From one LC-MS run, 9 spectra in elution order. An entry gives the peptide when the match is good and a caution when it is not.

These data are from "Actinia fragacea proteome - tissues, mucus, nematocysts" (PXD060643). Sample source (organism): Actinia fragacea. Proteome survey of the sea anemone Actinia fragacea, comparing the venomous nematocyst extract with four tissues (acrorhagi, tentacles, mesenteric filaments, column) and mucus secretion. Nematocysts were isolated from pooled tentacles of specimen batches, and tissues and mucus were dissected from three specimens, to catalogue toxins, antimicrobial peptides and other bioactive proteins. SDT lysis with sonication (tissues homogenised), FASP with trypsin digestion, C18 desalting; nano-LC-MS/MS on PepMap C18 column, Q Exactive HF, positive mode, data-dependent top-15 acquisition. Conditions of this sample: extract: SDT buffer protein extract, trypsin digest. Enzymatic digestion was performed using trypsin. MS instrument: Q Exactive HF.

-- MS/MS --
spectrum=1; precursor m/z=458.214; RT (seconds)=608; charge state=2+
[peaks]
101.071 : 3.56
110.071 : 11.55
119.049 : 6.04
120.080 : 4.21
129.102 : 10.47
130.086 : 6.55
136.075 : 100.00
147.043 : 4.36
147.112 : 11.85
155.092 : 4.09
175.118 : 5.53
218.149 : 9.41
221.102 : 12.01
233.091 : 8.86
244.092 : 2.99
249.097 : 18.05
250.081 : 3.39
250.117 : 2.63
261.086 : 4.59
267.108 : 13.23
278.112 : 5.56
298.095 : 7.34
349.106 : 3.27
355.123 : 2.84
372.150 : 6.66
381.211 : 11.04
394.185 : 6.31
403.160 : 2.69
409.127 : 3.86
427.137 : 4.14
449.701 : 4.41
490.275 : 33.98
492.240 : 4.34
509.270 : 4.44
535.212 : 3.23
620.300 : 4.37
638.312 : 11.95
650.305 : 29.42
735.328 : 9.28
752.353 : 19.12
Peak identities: [(101.071, "immonium Q"), (129.102, "y1-H2O"), (130.086, "y1-NH3"), (136.075, "immonium Y"), (147.112, "y1"), (218.149, "y2"), (244.092, "NE internal"), (250.117, "a2"), (261.086, "b2-NH3"), (278.112, "b2"), (372.150, "NEQ internal"), (381.211, "y3"), (449.701, "parent-NH3++"), (492.240, "y4-NH3"), (509.270, "y4"), (535.212, "b4"), (620.300, "y5-H2O"), (638.312, "y5"), (735.328, "y6-NH3"), (752.353, "y6")]
Putative peptide: YNEQYAK (0.99)

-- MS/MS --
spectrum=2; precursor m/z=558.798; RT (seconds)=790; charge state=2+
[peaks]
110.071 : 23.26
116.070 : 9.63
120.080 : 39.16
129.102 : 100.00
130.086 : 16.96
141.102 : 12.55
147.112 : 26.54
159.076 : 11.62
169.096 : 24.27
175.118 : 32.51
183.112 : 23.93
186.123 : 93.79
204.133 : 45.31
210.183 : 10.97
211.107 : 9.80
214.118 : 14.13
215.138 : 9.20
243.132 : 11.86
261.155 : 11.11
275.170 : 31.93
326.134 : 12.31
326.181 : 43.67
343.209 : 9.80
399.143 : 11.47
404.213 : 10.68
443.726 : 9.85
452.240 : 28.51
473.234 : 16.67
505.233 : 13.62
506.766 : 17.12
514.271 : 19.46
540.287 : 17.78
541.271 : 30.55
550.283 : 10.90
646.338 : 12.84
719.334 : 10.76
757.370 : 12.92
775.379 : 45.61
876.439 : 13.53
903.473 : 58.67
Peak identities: [(129.102, "y1-H2O"), (130.086, "y1-NH3"), (147.112, "y1"), (186.123, "a2"), (204.133, "y2"), (214.118, "b2"), (215.138, "E[Methyl]V-CO internal"), (243.132, "E[Methyl]V internal"), (275.170, "y3"), (404.213, "y4"), (443.726, "y8-NH3++"), (452.240, "y8++"), (550.283, "parent-NH3++"), (646.338, "y6"), (757.370, "y7-H2O"), (775.379, "y7"), (903.473, "y8")]
Putative peptide: NVKEE[Methyl]VEAGK (0.80) or NVKEEVE[Methyl]AGK (0.05)
Same sequence; the site is what is uncertain.

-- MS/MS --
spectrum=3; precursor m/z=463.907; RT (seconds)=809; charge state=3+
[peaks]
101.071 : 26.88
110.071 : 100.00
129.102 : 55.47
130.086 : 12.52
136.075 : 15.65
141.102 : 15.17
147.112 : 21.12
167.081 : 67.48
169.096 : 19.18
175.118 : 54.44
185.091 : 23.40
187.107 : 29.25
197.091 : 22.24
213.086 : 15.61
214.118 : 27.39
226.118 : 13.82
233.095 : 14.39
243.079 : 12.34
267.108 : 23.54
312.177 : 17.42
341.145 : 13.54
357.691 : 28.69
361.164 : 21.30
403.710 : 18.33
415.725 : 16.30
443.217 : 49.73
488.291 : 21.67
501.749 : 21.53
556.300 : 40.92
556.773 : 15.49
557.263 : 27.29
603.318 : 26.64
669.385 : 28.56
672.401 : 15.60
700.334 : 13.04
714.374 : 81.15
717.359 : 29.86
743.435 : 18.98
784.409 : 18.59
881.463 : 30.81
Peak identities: [(110.071, "immonium H"), (175.118, "y1"), (267.108, "b2"), (312.177, "y2"), (361.164, "b6++"), (443.217, "y3"), (556.300, "y4"), (669.385, "y5"), (784.409, "y6"), (881.463, "y7")]
Putative peptide: HENKPDLLMHR (0.99)

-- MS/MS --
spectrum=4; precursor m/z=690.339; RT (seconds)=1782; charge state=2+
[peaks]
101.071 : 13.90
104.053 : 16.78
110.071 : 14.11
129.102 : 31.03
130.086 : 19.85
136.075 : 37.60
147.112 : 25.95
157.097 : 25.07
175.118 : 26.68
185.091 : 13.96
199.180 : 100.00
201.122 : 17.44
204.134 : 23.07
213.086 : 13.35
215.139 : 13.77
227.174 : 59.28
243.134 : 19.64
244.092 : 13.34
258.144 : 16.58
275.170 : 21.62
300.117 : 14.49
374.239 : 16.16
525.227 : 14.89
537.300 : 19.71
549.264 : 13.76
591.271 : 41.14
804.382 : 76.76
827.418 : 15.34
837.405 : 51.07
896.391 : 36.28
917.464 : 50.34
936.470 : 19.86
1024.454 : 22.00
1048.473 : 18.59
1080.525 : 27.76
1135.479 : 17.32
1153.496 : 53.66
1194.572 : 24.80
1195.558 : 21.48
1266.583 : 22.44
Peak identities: [(101.071, "immonium Q"), (129.102, "y1-H2O"), (130.086, "y1-NH3"), (136.075, "immonium Y"), (147.112, "y1"), (199.180, "a2"), (215.139, "LE-CO internal"), (227.174, "b2"), (243.134, "LE internal"), (244.092, "QD internal"), (258.144, "y2-NH3"), (275.170, "y2"), (374.239, "y3"), (537.300, "y4"), (896.391, "y7"), (1024.454, "y8"), (1135.479, "y9-H2O"), (1153.496, "y9"), (1266.583, "y10")]
Putative peptide: ILEQDEDYVQK (0.99)

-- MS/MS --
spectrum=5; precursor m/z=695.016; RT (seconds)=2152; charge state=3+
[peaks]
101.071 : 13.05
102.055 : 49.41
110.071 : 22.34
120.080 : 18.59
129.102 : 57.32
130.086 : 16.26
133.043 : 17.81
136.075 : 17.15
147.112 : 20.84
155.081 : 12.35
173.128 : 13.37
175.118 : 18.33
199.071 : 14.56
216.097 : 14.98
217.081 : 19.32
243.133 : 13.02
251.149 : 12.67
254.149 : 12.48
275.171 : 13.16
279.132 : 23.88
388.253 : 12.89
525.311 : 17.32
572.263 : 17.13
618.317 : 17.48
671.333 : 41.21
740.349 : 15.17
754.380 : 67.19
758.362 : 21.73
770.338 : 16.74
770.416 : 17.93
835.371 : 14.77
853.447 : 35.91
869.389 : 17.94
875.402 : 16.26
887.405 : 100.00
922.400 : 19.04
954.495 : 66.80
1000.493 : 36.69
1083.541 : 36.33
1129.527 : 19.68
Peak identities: [(101.071, "immonium Q"), (102.055, "immonium E"), (110.071, "immonium H"), (129.102, "y1-H2O"), (130.086, "y1-NH3"), (147.112, "y1"), (199.071, "SE-H2O internal"), (217.081, "SE internal"), (243.133, "EL internal"), (251.149, "HL internal"), (275.171, "y2"), (388.253, "y3"), (525.311, "y4"), (572.263, "b5"), (671.333, "b6"), (740.349, "b7-H2O"), (754.380, "y6"), (758.362, "b7"), (853.447, "y7"), (869.389, "b8-H2O"), (887.405, "b8"), (954.495, "y8"), (1000.493, "b9"), (1083.541, "y9"), (1129.527, "b10")]
Putative peptide: KAQDEVSELQ[Deamidated]TVNDHLQK (0.99)

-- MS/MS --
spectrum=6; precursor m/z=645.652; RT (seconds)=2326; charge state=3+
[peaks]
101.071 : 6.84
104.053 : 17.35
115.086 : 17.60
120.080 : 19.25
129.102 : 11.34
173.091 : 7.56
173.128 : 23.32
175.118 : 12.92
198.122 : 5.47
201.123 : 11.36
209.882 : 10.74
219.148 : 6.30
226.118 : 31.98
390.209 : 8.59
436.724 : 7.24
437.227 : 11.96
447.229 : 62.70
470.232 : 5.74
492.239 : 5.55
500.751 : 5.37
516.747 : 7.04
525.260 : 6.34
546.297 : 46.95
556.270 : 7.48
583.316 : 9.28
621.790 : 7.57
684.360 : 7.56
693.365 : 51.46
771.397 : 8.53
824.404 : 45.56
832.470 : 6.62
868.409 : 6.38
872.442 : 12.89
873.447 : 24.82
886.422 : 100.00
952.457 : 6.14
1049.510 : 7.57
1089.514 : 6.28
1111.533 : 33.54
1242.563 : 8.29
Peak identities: no ion series assigned
Putative peptide: unknown

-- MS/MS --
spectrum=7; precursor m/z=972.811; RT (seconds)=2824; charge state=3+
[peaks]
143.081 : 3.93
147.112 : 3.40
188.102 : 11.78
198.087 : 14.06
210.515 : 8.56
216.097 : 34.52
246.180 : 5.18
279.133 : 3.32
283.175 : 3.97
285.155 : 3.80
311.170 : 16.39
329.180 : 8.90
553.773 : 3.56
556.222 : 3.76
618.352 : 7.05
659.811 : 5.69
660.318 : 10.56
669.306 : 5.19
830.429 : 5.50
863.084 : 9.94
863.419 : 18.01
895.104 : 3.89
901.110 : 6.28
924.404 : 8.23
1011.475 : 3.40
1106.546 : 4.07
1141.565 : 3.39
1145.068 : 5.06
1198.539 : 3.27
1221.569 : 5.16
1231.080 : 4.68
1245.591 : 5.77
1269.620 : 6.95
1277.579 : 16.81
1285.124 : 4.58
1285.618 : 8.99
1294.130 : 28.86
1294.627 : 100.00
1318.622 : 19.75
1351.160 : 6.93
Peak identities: [(147.112, "y1"), (188.102, "a2"), (198.087, "b2-H2O"), (216.097, "b2"), (246.180, "y2"), (311.170, "b3-H2O"), (329.180, "b3"), (553.773, "y9++"), (618.352, "y5"), (659.811, "y11++"), (830.429, "y7"), (863.419, "y22+++"), (901.110, "y23+++"), (1106.546, "y9"), (1145.068, "y19++"), (1221.569, "y10"), (1285.618, "y22-H2O++"), (1294.627, "y22++"), (1318.622, "y11"), (1351.160, "y23++")]
Putative peptide: NTLPSDETIKQELQ[Deamidated]PDEFPDRSEVK (0.40) or NTLPSDETIKQ[Deamidated]ELQPDEFPDRSEVK (0.35)
Same sequence; the site is what is uncertain.

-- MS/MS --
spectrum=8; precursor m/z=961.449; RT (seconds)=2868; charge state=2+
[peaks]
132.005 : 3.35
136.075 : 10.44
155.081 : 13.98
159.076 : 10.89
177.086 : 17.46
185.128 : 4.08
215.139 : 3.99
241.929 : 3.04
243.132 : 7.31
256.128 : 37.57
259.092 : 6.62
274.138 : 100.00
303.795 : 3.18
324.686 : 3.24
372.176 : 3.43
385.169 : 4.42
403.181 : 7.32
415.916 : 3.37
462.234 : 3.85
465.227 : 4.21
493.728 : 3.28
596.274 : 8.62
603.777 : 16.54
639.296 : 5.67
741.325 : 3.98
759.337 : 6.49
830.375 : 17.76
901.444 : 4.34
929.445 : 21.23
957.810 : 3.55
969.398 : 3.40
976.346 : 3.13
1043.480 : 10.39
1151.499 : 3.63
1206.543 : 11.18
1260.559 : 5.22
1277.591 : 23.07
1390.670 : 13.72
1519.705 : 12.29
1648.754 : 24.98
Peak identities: [(136.075, "immonium Y"), (155.081, "PG internal"), (159.076, "y2-H2O"), (177.086, "y2"), (185.128, "AL internal"), (215.139, "LE-CO internal"), (243.132, "LE internal"), (256.128, "y3-H2O"), (259.092, "EE internal"), (274.138, "y3"), (372.176, "LEE internal"), (385.169, "y4-H2O"), (403.181, "y4"), (462.234, "NYAL internal"), (465.227, "b9++"), (596.274, "b6"), (603.777, "b11++"), (639.296, "b12++"), (741.325, "b7-H2O"), (759.337, "b7"), (830.375, "b8"), (901.444, "a9"), (929.445, "b9"), (1043.480, "b10"), (1206.543, "b11"), (1260.559, "b12-NH3"), (1277.591, "b12"), (1390.670, "b13"), (1519.705, "b14"), (1648.754, "b15")]
Putative peptide: HTGSNVYAVNYALEEPGT (0.99)

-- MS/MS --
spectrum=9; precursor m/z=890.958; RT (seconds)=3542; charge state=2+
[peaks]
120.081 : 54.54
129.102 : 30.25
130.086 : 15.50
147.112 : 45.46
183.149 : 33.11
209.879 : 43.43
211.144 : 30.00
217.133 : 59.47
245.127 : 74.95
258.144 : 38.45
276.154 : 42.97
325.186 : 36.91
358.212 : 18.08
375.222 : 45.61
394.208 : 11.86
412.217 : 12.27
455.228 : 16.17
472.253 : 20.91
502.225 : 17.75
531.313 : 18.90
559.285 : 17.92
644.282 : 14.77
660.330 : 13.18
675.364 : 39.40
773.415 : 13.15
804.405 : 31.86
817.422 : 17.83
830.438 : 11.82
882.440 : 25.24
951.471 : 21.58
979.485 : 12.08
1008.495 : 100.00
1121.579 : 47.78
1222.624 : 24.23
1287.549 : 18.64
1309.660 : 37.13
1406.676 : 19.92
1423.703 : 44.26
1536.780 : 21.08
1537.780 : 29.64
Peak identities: no ion series assigned
Putative peptide: unassigned